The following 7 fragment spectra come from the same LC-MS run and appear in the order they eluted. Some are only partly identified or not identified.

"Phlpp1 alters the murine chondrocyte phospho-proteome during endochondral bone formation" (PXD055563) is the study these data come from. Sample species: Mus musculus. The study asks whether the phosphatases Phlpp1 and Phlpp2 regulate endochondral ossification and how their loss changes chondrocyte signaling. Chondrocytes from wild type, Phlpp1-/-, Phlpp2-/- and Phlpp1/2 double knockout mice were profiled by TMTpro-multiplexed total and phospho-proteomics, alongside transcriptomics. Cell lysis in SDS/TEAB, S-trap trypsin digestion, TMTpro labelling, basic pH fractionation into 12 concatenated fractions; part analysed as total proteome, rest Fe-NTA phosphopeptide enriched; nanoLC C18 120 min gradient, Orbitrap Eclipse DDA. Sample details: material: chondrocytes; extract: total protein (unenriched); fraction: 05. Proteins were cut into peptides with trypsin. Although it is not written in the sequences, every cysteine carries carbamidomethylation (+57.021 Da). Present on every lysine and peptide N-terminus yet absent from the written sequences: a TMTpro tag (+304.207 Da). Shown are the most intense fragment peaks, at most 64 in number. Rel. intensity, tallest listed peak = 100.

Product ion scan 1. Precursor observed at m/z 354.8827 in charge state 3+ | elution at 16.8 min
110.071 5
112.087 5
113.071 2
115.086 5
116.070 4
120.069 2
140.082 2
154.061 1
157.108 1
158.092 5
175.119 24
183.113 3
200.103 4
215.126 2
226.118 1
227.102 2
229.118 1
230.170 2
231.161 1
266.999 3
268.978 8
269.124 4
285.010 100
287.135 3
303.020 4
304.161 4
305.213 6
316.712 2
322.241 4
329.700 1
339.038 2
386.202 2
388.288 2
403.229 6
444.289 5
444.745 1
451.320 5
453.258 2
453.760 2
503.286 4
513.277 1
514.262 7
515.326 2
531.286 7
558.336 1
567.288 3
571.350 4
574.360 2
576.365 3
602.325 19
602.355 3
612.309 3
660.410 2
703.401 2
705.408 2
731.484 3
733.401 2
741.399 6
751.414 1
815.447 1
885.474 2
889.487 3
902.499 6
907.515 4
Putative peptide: RAVAGER, 65%
Precursor neutral mass: 1061.626 Da
What each peak is: 175.119 (y1), 304.161 (y2), 531.286 (y5), 602.325 (y6), 231.161 (b1++), 157.108 (y1-H2O), 158.092 (y1-NH3), 287.135 (y2-NH3), 513.277 (y5-H2O), 514.262 (y5-NH3), 515.326 (b2-NH3), 112.087 (immonium R-NH3), 305.213 (intact tag)

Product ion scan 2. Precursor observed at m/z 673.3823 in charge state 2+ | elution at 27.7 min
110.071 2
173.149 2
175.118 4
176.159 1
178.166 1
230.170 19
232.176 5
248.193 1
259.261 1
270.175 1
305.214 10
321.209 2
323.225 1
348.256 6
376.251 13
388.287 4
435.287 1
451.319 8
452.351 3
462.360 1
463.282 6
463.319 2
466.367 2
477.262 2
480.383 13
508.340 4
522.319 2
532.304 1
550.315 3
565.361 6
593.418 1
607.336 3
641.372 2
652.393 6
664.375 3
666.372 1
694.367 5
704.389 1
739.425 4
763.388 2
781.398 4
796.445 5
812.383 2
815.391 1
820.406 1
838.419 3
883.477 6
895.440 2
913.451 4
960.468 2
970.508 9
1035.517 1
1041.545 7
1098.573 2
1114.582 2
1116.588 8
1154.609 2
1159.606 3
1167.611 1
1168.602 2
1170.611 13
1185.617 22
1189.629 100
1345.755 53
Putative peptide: TNSSSNK, 45%
Precursor neutral mass: 1344.750 Da
What each peak is: 451.319 (y1), 565.361 (y2), 652.393 (y3), 739.425 (y4), 607.336 (b3), 694.367 (b4), 781.398 (b5), 895.440 (b6), 763.388 (b5-H2O), 666.372 (a4), 664.375 (precursor-H2O++), 1345.755 (precursor), 305.214 (intact tag)

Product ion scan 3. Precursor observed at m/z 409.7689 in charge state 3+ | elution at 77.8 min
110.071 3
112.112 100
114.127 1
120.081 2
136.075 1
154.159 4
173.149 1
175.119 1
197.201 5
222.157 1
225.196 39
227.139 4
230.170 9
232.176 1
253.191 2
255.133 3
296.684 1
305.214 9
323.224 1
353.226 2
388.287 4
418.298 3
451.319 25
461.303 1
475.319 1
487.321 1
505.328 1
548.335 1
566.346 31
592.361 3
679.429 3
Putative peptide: not identified
Precursor neutral mass: 1226.285 Da

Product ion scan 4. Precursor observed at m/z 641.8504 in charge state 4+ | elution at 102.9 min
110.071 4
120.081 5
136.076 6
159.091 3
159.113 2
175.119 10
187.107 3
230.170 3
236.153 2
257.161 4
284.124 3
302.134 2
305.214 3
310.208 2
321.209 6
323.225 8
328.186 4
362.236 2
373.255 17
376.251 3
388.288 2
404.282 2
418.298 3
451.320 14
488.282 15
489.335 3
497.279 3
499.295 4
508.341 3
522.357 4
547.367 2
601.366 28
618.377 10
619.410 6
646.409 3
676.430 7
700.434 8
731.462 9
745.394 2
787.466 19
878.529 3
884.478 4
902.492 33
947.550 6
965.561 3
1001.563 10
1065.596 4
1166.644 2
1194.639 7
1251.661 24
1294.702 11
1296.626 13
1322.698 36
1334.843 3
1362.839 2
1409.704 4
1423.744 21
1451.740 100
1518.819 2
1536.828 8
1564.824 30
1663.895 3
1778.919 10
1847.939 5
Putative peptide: unassigned
Precursor neutral mass: 2563.372 Da
Part of the spectrum fits: AIELFSVGQGPAK, charge 3, m/z 642.38; its peaks: 451.320 (y1), 489.335 (b2), 522.357 (y2), 618.377 (b3), 619.410 (y3), 676.430 (y4), 731.462 (b4), 878.529 (b5), 965.561 (b6)

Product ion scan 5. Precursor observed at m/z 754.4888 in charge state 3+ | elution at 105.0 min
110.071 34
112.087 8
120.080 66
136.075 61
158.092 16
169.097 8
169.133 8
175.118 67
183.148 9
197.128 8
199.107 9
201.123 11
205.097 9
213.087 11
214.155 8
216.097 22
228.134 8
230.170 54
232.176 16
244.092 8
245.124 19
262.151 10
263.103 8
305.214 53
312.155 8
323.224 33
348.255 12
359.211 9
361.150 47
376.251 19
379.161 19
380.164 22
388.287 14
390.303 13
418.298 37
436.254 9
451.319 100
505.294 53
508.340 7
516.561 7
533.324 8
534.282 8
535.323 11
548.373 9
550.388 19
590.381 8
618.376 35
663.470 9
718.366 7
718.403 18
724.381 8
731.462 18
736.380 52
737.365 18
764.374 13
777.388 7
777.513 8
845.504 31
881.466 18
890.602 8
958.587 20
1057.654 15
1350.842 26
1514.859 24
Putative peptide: unidentified
Precursor neutral mass: 2260.445 Da
Part of the spectrum fits: AEILNLVK, charge 2, m/z 754.49; its peaks: 451.319 (y1), 505.294 (b2), 550.388 (y2), 618.376 (b3), 663.470 (y3), 731.462 (b4), 777.513 (y4), 845.504 (b5), 890.602 (y5), 958.587 (b6), 1057.654 (b7)

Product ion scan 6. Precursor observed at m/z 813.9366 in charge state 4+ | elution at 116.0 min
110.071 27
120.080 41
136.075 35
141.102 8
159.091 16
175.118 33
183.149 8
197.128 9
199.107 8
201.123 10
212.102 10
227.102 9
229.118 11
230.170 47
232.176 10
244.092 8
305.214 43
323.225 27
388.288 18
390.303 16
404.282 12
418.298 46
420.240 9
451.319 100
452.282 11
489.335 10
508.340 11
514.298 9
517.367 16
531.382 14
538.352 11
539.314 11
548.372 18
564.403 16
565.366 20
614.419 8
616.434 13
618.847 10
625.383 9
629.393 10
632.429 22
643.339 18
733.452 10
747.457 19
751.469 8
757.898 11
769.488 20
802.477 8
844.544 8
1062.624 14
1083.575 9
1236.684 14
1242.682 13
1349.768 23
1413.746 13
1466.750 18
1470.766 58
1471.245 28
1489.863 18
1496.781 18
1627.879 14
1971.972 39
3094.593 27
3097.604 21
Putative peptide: no peptide assigned
Precursor neutral mass: 3251.717 Da

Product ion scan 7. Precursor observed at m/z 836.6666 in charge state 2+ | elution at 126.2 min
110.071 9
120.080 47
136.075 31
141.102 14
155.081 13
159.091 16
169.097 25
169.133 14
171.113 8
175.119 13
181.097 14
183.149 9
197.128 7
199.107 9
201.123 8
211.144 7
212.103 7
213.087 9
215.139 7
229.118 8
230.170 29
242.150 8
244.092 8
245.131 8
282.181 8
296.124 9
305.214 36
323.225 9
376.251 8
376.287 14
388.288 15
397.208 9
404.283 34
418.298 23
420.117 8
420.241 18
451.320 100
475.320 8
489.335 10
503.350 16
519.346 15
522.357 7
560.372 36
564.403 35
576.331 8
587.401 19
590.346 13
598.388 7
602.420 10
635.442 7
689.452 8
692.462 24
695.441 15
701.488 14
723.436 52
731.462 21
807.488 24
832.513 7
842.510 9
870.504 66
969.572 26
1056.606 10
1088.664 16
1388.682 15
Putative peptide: none found
Precursor neutral mass: 1671.319 Da